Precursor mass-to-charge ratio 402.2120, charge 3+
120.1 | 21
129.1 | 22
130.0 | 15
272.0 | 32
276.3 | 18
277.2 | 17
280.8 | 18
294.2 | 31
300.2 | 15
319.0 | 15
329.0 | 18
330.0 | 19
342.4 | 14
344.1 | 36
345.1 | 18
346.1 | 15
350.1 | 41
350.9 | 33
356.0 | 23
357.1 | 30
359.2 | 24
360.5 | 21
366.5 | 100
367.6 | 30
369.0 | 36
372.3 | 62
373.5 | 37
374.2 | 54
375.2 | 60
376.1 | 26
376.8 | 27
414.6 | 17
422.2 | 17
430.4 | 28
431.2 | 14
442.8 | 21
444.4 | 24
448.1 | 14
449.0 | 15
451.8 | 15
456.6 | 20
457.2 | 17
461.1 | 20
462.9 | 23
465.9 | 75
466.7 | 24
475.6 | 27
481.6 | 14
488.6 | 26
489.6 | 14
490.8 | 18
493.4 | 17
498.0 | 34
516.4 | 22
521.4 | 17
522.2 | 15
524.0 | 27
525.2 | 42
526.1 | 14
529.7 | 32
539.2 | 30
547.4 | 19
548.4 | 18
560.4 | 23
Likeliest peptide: QENSELKGTAK (tentative, 60%)
Observed mass: 1203.614 Da
Annotated peaks: 344.1: a_3 | 372.3: b_3 | 374.2: y_7++ | 529.7: b_10++

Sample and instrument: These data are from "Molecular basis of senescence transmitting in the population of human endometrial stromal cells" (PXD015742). Origin (species): Homo sapiens. For digestion, trypsin was used. Tandem mass spectra were obtained on LTQ Orbitrap Velos. Low-resolution MS/MS; allow 0.5 m/z on fragment masses.